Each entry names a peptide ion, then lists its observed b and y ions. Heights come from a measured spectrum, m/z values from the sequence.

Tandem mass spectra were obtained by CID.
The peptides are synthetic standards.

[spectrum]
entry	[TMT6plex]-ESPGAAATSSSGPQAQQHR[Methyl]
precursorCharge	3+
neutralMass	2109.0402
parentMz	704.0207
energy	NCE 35
671.36,999(b5) 684.83,549(y13++) 813.43,500(b7) 742.39,490(b6) 878.46,460(y7) 935.48,400(y8)
439.73,390(y7++) 653.35,360(y5) 468.24,330(y8++) 649.32,310(y12++) 914.48,240(b8) 1022.51,240(y9)
582.31,220(y4) 511.76,210(y9++) 1109.54,190(y10) 600.32,170(b4) 876.42,170(y18++) 555.28,160(y10++)
1196.58,150(y11) 598.79,140(y11++) 1175.57,140(b11) 326.19,120(y2) 454.25,120(y3) 543.30,110(b3)
755.87,110(y15++) 832.91,100(y17++) 1232.60,100(b12) 359.21,90(b1) 446.24,90(b2) 720.35,90(y14++)
781.41,80(y6) 1001.51,80(b9) 1088.54,80(b10) 961.46,60(b18++) 327.18,50(y5++) 227.63,20(y3++)
291.66,20(y4++) 391.21,20(y6++) 1297.62,20(y12)

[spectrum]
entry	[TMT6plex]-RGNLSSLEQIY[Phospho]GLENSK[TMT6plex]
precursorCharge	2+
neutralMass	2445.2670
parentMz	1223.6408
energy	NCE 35
1086.61,999(b8) 1119.53,759(y7) 577.35,639(y3) 1327.75,519(b10) 876.50,509(y6) 957.57,500(b7)
376.28,380(y1) 1570.78,370(b11) 706.39,350(y4) 1689.83,310(y12) 670.42,300(b4) 1214.67,300(b9)
1869.93,280(b14) 1776.86,260(y13) 386.27,250(b1) 819.48,240(y5) 1740.89,210(b13) 463.31,180(y2)
680.84,180(y9++) 757.45,180(b5) 844.48,180(b6) 992.49,180(b15++) 557.34,170(b3) 845.42,130(y12++)
1031.01,130(y16++) 1627.80,120(b12) 1036.01,110(b16++) 1232.61,110(y8) 1602.80,110(y11) 1889.95,110(y14)
745.36,100(y10++) 1002.50,90(y15++) 801.90,80(y11++) 1489.71,80(y10) 785.90,70(b11++) 814.41,70(b12++)
443.29,60(b2) 870.95,60(b13++) 888.93,60(y13++) 1983.97,60(b15) 935.47,40(b14++) 664.38,30(b10++)
1360.67,30(y9) 945.48,20(y14++) 607.84,10(b9++)

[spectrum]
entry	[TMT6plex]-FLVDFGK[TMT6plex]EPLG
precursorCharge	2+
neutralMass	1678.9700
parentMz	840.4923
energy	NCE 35
704.42,999(b4) 697.91,939(b8++) 976.57,839(y7) 802.98,639(b10++) 1091.59,390(y8) 490.32,360(b2)
1190.66,320(y9) 633.39,280(b7++) 377.24,230(b1) 589.39,220(b3) 746.43,140(b9++) 1303.75,110(y10)
829.50,100(y6) 652.38,90(y10++) 1394.81,70(b8) 851.49,60(b5) 772.48,50(y5) 908.51,40(b6)
1265.77,30(b7) 286.18,20(y3) 595.83,20(y9++)